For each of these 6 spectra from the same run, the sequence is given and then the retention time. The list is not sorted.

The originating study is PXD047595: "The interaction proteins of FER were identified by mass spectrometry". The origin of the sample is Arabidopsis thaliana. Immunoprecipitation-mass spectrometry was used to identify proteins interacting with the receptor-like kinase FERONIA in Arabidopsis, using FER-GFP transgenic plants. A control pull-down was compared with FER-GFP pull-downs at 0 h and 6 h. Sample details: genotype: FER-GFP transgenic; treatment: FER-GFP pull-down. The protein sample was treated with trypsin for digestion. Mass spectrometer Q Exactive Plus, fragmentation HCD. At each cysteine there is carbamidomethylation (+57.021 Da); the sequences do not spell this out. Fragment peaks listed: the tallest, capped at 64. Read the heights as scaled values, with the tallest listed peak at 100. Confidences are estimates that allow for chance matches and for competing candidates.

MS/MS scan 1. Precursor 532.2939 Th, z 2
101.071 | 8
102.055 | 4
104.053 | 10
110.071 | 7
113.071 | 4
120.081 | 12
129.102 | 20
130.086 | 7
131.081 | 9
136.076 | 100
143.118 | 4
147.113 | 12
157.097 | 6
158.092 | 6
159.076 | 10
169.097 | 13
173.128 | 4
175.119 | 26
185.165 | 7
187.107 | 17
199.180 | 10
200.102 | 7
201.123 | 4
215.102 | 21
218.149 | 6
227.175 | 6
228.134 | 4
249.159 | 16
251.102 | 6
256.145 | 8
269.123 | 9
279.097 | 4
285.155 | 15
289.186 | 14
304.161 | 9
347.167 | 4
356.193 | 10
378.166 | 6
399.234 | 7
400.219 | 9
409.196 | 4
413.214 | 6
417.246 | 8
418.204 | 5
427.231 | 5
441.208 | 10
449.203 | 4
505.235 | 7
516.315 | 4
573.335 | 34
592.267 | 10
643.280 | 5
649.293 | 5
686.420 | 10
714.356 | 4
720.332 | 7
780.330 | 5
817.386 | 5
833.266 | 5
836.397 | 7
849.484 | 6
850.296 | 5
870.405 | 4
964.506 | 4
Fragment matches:
147.113 y1
218.149 y2
289.186 y3
417.246 y4
516.315 y5
573.335 y6
686.420 y7
849.484 y8
964.506 y9
215.102 b2
378.166 b3
129.102 y1-H2O
130.086 y1-NH3
201.123 y2-NH3
399.234 y4-H2O
400.219 y4-NH3
187.107 a2
157.097 int(GV)
200.102 int(QA)
228.134 int(VQ)
251.102 int(DY-CO)
279.097 int(DY)
285.155 int(GVQ)
356.193 int(GVQA)
449.203 int(DYIG)
101.071 Q immonium
136.076 Y immonium
Peptide candidates: {"VDYIGVQAAK": "almost certain"}
Retention time: 55.9 min

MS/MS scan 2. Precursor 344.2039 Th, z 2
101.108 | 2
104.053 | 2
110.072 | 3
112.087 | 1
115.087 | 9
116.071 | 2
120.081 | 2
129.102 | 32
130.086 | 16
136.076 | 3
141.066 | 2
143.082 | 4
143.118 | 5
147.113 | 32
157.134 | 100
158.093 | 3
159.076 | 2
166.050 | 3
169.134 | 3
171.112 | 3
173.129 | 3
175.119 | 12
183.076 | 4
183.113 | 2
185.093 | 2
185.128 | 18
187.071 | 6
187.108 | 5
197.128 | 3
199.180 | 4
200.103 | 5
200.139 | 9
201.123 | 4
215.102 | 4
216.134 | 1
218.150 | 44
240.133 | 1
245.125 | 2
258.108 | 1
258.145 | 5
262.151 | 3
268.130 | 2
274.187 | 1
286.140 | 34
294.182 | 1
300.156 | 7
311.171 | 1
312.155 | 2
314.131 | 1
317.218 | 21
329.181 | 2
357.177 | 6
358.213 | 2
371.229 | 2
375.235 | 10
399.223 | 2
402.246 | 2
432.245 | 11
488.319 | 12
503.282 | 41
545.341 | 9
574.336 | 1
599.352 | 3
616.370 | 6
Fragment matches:
147.113 y1
218.150 y2
317.218 y3
432.245 y4
503.282 y5
616.370 y6
185.128 b2
129.102 y1-H2O
130.086 y1-NH3
200.139 y2-H2O
201.123 y2-NH3
157.134 a2
143.118 int(VA-CO)
159.076 int(AD-CO)
171.112 int(VA)
187.071 int(AD)
187.108 int(DV-CO)
215.102 int(DV)
286.140 int(ADV)
300.156 int(LAD)
357.177 int(ADVA)
399.223 int(LADV)
101.108 K immonium
Peptide candidates: {"ALADVAK": "almost certain"}
Retention time: 32.2 min

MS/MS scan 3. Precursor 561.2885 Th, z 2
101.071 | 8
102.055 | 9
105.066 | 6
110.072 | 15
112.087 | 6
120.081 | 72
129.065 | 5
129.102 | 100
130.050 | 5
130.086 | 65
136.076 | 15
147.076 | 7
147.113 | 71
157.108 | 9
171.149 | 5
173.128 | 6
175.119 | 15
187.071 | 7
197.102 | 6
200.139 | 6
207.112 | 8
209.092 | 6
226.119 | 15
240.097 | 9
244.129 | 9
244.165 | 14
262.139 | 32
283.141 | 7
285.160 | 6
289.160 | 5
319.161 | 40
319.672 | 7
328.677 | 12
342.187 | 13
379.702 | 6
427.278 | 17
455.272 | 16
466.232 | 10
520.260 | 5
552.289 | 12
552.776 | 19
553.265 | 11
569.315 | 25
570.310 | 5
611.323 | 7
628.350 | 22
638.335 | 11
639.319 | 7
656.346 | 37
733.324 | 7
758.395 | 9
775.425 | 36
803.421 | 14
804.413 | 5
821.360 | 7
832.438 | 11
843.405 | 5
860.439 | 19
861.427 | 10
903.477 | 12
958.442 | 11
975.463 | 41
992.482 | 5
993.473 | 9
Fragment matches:
147.113 y1
262.139 y2
319.161 y3
466.232 y4
553.265 y5
342.187 b3
455.272 b4
569.315 b5
285.160 b5^2
656.346 b6
328.677 b6^2
803.421 b7
860.439 b8
975.463 b9
129.102 y1-H2O
130.086 y1-NH3
244.129 y2-H2O
197.102 b2-NH3
638.335 b6-H2O
639.319 b6-NH3
319.672 b6-H2O^2
843.405 b8-NH3
958.442 b9-NH3
427.278 a4
628.350 a6
832.438 a8
552.776 prec-NH3^2
101.071 Q immonium
112.087 R-NH3 immonium
120.081 F immonium
Peptide candidates: {"RGQINSFGDK": "almost certain"}
Retention time: 32.2 min

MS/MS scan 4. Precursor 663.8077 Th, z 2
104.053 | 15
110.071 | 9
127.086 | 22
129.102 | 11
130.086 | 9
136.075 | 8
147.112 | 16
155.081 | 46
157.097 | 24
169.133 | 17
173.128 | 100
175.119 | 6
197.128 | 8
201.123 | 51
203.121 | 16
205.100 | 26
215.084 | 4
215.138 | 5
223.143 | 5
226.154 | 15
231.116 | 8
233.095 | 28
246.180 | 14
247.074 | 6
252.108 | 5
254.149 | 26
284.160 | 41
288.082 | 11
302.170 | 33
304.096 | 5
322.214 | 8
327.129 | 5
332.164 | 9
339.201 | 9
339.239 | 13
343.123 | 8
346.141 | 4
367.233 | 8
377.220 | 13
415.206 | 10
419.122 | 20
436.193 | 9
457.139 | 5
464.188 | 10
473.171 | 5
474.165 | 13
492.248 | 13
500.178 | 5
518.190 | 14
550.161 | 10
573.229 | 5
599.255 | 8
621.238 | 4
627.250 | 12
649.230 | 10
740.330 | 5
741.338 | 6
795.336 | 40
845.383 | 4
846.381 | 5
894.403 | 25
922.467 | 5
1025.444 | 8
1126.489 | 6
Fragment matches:
147.112 y1
246.180 y2
377.220 y3
492.248 y4
795.336 y7
894.403 y8
1025.444 y9
1126.489 y10
201.123 b2
302.170 b3
129.102 y1-H2O
130.086 y1-NH3
284.160 b3-H2O
173.128 a2
197.128 int(LT-H2O)
203.121 int(MV-CO)
205.100 int(TM-CO)
215.084 int(TM-H2O)
215.138 int(LT)
231.116 int(MV)
233.095 int(TM)
247.074 int(DM)
288.082 int(GDD)
304.096 int(MGD)
332.164 int(TMV)
346.141 int(DMV)
419.122 int(MGDD)
104.053 M immonium
Peptide candidates: {"SLTMVMGDDMVK": "almost certain"}
Retention time: 72.5 min

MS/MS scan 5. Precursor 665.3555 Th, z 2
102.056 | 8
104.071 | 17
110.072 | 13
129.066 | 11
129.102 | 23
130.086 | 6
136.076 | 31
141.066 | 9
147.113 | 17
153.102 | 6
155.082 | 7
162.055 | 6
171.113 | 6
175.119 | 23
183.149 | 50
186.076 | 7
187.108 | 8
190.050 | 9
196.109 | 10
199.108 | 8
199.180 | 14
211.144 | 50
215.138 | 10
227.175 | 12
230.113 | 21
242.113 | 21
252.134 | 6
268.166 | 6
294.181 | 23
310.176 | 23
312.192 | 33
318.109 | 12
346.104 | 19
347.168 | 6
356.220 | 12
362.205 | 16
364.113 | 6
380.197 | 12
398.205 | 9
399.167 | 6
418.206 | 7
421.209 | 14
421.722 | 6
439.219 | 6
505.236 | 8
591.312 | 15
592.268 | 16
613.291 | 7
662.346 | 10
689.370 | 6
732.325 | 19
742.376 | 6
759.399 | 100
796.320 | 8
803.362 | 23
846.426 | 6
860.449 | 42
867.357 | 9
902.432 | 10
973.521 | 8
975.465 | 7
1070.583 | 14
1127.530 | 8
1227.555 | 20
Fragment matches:
147.113 y1
362.205 y3
591.312 y5
662.346 y6
759.399 y7
380.197 y7^2
860.449 y8
973.521 y9
1070.583 y10
129.102 y1-H2O
130.086 y1-NH3
742.376 y7-NH3
421.722 y8-H2O^2
141.066 b2-H2O
242.113 b3-H2O
294.181 int(TPL-H2O)
312.192 int(TPL)
398.205 int(PATQ)
613.291 int(PATQSQ)
Peptide candidates: {"GTTPLTPATQSQK": "almost certain"}
Retention time: 38.0 min

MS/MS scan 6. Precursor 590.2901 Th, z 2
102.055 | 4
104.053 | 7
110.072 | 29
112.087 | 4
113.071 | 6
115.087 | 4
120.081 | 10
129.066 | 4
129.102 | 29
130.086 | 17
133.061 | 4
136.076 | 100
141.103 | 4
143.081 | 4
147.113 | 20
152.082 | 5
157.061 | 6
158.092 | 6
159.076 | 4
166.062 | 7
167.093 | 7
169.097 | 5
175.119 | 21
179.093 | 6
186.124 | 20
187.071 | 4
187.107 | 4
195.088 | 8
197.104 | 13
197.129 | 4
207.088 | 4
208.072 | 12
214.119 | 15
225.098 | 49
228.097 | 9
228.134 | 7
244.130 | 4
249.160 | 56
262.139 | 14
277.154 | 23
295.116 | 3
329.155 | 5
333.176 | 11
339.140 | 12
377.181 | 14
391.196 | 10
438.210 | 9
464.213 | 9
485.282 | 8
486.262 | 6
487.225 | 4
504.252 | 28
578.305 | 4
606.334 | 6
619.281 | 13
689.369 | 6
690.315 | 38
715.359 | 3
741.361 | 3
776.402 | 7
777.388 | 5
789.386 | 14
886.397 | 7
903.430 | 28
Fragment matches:
175.119 y1
504.252 y5
619.281 y6
690.315 y7
789.386 y8
903.430 y9
277.154 b2
391.196 b3
158.092 y1-NH3
487.225 y5-NH3
886.397 y9-NH3
249.160 a2
129.066 int(GA)
159.076 int(AD-CO)
186.124 int(NV-CO)
187.071 int(AD)
214.119 int(NV)
228.134 int(LN)
112.087 R-NH3 immonium
136.076 Y immonium
Peptide candidates: {"YLNVADNSGAR": "almost certain"}
Retention time: 46.9 min